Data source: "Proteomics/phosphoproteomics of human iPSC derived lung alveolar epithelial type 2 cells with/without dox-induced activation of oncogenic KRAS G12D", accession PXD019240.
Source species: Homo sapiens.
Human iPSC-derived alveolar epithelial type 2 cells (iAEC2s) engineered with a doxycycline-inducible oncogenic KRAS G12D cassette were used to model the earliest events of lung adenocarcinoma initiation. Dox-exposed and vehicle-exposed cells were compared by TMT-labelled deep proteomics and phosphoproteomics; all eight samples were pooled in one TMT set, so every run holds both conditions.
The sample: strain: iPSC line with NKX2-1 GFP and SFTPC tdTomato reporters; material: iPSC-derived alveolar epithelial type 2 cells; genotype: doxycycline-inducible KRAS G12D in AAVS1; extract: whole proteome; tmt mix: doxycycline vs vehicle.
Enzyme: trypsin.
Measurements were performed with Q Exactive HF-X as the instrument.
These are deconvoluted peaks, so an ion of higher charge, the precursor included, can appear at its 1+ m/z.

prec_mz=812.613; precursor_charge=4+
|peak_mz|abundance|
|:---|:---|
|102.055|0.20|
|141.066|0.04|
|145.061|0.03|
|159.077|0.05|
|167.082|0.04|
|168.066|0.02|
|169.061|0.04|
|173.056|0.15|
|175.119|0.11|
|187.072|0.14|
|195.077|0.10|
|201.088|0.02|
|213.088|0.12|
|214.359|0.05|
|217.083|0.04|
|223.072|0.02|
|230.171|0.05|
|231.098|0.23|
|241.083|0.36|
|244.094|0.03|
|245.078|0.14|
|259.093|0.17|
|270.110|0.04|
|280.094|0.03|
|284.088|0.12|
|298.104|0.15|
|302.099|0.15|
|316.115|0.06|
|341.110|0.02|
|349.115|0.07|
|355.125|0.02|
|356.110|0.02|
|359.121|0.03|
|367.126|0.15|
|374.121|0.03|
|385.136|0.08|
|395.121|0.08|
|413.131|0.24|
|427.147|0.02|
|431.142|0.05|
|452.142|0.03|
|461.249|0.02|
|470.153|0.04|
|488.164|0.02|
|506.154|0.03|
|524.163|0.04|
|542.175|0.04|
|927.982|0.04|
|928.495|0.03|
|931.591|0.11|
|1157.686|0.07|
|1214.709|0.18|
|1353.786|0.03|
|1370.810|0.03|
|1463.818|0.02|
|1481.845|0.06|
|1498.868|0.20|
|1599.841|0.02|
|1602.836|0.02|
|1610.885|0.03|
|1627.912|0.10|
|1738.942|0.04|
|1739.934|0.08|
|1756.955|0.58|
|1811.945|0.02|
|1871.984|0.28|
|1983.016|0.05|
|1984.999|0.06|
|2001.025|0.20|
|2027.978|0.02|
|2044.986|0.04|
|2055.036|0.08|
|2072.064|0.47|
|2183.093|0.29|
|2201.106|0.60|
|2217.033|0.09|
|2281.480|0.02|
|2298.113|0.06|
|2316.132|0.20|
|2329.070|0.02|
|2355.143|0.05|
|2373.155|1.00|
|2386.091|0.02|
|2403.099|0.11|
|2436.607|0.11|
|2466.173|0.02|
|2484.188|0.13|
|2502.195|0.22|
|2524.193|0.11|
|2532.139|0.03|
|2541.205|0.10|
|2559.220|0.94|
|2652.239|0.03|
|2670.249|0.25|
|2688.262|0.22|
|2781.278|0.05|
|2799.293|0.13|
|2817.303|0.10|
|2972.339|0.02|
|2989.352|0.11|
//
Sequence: EEGDEEGEGDEAEDEEQRGPELK(+229.16)QASR
Match confidence: 99%
Formula: C126[13C]4H204N37[15N]O59 | Share of listed intensity explained: 84% | Bonds covered: 21 of 26 | Protein match: Transcription elongation factor SPT6 (SUPT6H, Q7KZ85) | Location: 494-520 | Taxon: Homo sapiens | Stretches of unproven order: P20-E21, L22-K23, Q24-S26
Fragment ions: {"a1": 102.055, "int AS-H2O": 141.066, "int GD-CO": 145.061, "int AS": 159.077, "int EG-H2O": 169.061, "int GD": 173.056, "y1": 175.119, "int EG": 187.072, "int EA": 201.088, "int DE-CO": 217.083, "cleaved tag": 230.171, "a2": 231.098, "b2-H2O": 241.083, "int GEG": 244.094, "int DE": 245.078, "b2": 259.093, "int EGD-H2O": 284.088, "b3-H2O": 298.104, "int EGD": 302.099, "b3": 316.115, "int DEE-H2O": 356.110, "int GEGD": 359.121, "int DEE": 374.121, "b4-H2O": 413.131, "b4": 431.142, "y4": 461.249, "b5-H2O": 542.175, "y14-NH3++": 927.982, "y6": 931.591, "y8": 1157.686, "y9": 1214.709, "y10-NH3": 1353.786, "y10": 1370.810, "y11-NH3": 1481.845, "y11": 1498.868, "y12-NH3": 1610.885, "y12": 1627.912, "y13-H2O": 1738.942, "y13-NH3": 1739.934, "y13": 1756.955, "y14": 1871.984, "y15-H2O": 1983.016, "y15": 2001.025, "y16-NH3": 2055.036, "y16": 2072.064, "y17-H2O": 2183.093, "y17": 2201.106, "y18-H2O": 2298.113, "y18": 2316.132, "y19-H2O": 2355.143, "y19": 2373.155, "y20-H2O": 2484.188, "y20": 2502.195, "y21-H2O": 2541.205, "y21": 2559.220, "y22-H2O": 2670.249, "y22": 2688.262, "y23-H2O": 2799.293, "y23": 2817.303, "y25-NH3": 2972.339, "y25": 2989.352}